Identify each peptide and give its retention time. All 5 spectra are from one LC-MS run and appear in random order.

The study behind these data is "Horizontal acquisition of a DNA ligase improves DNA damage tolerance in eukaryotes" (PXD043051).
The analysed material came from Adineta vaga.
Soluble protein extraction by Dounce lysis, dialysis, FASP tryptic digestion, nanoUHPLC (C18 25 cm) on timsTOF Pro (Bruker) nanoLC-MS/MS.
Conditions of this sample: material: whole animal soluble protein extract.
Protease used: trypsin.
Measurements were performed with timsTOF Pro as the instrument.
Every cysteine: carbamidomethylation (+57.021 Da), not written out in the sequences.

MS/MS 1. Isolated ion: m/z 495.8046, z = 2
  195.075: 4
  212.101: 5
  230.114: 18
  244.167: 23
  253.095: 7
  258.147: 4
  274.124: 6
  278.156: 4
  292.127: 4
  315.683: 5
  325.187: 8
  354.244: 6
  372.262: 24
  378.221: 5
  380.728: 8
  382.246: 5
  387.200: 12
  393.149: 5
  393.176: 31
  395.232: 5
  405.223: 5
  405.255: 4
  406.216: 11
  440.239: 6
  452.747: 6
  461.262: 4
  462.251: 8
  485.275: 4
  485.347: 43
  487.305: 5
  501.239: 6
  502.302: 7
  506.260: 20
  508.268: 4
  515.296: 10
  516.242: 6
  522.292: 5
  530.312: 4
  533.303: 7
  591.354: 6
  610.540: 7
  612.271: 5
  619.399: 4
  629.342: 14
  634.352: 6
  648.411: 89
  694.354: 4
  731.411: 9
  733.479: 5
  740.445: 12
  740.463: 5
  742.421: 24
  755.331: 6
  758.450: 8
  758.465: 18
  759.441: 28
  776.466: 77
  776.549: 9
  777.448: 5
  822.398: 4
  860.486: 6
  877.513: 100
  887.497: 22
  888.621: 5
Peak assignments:
244.167	y2
372.262	y3
485.347	y4
648.411	y5
776.466	y6
877.513	y7
506.260	b4
759.441	y6-NH3
860.486	y7-NH3
325.187	b3-H2O
230.114	TQ internal
292.127	QY internal
393.176	TQY internal
502.302	YLKP internal
Leading candidate: ITQYLKPK (0.99)
Recorded at 12.0 min

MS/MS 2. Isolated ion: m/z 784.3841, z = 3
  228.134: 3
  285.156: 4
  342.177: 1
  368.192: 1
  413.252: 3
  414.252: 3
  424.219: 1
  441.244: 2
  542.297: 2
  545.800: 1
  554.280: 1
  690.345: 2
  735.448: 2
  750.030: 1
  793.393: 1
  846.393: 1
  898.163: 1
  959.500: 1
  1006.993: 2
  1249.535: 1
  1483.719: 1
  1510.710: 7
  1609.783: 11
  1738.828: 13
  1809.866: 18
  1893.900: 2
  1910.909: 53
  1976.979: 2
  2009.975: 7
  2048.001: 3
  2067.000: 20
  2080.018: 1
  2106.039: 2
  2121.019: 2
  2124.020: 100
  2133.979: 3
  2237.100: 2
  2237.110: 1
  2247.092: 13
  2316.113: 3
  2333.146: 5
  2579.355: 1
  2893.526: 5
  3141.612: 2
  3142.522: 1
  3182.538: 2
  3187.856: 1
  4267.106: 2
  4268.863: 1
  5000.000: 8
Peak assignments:
793.393	y6
545.800	y9++
690.345	y11++
1510.710	y12
1609.783	y13
1738.828	y14
1809.866	y15
1910.909	y16
2009.975	y17
2067.000	y18
2124.020	y19
2237.110	y20
228.134	b2
285.156	b3
342.177	b4
441.244	b5
542.297	b6
959.500	y8-H2O
1893.900	y16-NH3
424.219	b5-NH3
413.252	a5
Leading candidate: NLGGVTAEVMCEILAFEADRR (0.99)
Recorded at 94.8 min

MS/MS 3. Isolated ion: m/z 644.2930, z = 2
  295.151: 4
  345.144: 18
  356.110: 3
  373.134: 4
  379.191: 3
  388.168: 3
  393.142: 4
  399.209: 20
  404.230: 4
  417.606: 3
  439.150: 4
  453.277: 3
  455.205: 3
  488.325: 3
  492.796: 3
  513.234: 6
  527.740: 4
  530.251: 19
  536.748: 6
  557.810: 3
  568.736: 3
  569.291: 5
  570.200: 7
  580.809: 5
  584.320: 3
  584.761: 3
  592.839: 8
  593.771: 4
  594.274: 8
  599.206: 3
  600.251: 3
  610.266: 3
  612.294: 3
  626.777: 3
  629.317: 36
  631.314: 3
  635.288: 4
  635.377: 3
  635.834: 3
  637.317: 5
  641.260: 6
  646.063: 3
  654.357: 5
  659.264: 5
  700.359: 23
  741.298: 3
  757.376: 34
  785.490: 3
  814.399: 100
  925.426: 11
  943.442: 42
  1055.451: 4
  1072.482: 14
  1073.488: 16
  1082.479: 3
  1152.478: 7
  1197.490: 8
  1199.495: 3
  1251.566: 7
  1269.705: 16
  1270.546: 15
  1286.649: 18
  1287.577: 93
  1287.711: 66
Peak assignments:
399.209	y3
530.251	y4
629.317	y5
700.359	y6
757.376	y7
379.191	y7++
814.399	y8
943.442	y9
1072.482	y10
536.748	y10++
593.771	y11++
345.144	b3
659.264	b7
295.151	y2-NH3
513.234	y4-NH3
612.294	y5-NH3
925.426	y9-H2O
1055.451	y10-NH3
527.740	y10-H2O++
584.761	y11-H2O++
641.260	b7-H2O
741.298	b8-NH3
635.288	prec-H2O++
1287.577	prec
373.134	NEE internal
455.205	VMSH internal
1073.488	y10 M+1
Leading candidate: TNEEGGAVMSHR (0.99)
Recorded at 6.4 min

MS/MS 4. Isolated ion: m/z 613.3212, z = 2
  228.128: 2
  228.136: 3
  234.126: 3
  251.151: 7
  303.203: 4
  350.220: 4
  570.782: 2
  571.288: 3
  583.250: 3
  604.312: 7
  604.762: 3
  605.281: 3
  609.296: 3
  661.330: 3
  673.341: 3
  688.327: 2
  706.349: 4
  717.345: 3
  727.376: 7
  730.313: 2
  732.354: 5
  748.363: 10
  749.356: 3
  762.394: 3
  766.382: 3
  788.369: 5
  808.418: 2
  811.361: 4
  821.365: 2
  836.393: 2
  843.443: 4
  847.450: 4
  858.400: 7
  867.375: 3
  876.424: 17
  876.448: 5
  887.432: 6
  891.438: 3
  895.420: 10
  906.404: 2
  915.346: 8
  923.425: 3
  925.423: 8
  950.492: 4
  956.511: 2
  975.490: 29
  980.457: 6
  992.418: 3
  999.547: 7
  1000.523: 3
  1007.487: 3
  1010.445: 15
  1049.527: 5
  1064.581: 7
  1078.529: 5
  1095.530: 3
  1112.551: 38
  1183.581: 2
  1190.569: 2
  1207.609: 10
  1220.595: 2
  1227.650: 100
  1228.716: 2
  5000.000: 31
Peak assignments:
303.203	y3
604.312	y5
661.330	y6
748.363	y7
876.424	y8
975.490	y9
1112.551	y10
251.151	b2
350.220	b3
808.418	b7
980.457	b9
1095.530	y10-NH3
906.404	b8-NH3
Leading candidate: IHVQSGWDGVK (0.99)
Recorded at 26.9 min

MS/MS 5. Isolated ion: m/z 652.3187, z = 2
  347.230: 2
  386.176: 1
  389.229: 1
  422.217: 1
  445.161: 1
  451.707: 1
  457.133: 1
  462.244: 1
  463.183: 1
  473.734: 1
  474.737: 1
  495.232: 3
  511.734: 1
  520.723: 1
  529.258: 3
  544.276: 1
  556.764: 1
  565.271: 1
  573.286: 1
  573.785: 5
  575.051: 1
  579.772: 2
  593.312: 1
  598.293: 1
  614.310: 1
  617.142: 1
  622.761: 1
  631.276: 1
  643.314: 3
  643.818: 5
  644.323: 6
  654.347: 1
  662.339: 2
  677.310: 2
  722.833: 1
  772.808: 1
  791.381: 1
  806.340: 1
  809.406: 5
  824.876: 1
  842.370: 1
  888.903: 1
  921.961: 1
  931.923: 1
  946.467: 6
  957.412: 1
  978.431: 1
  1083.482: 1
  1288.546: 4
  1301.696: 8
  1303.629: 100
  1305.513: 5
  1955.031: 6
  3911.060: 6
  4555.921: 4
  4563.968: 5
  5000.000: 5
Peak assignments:
347.230	y3
662.339	y6
809.406	y7
946.467	y8
473.734	y8++
573.286	y10++
495.232	b5
957.412	b9
644.323	y6-H2O
529.258	y9-NH3++
520.723	b10-H2O++
643.314	prec-H2O++
1303.629	prec
643.818	prec-H2O++ M+1
Leading candidate: ASAQHFAEDTVK (0.99)
Recorded at 14.4 min